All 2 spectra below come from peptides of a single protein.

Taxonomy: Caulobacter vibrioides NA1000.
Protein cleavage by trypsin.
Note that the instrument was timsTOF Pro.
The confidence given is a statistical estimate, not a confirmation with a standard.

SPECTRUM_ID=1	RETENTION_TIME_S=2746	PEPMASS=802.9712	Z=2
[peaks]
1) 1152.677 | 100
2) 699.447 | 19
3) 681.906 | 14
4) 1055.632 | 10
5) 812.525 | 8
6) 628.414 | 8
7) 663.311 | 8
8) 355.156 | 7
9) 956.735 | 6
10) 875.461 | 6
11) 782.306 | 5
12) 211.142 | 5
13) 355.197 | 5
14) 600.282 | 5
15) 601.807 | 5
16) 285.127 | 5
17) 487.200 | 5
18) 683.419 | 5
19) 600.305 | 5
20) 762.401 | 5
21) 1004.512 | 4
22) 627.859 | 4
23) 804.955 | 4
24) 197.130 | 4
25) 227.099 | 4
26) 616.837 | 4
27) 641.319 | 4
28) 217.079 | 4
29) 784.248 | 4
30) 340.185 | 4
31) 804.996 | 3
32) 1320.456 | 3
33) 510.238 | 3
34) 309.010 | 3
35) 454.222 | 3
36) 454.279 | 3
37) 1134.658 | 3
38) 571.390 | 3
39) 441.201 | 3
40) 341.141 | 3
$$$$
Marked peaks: 571.390 y5 | 628.414 y6 | 699.447 y7 | 812.525 y8 | 1055.632 y11 | 1152.677 y12 | 681.906 y14^2 | 340.185 b3 | 1134.658 y12-H2O | 211.142 int(LP)
Peptide call: ELPIPGADLAGVLALR (confidence 0.99)

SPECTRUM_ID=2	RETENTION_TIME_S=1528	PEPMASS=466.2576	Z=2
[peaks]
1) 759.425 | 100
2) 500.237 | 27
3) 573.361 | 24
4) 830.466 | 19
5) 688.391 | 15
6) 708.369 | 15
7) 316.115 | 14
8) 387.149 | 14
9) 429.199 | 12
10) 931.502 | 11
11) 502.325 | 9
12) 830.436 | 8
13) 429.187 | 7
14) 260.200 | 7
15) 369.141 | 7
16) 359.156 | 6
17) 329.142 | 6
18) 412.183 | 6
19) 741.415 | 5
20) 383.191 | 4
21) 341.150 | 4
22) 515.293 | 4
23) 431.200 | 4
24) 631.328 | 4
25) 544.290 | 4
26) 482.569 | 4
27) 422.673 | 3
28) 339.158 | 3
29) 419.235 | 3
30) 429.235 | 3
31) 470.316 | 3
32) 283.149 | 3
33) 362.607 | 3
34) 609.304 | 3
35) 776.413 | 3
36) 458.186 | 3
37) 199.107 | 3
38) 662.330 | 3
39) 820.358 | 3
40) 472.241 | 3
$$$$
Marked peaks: 260.200 y2 | 502.325 y4 | 573.361 y5 | 688.391 y6 | 759.425 y7 | 830.466 y8 | 359.156 b4 | 741.415 y7-H2O | 341.150 b4-H2O | 412.183 b5-H2O | 316.115 int(DAE) | 387.149 int(ADAE) | 429.199 int(DAEL)
Peptide call: TAADAELLK (confidence 0.99)

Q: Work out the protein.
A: Phenylpropionate dioxygenase ferredoxin reductase subunit (CCNA_03640, A0A0H3CFH7).

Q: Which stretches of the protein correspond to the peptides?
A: ELPIPGADLAGVLALR (120-135), TAADAELLK (136-144).

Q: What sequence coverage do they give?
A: 25/412 residues (6%).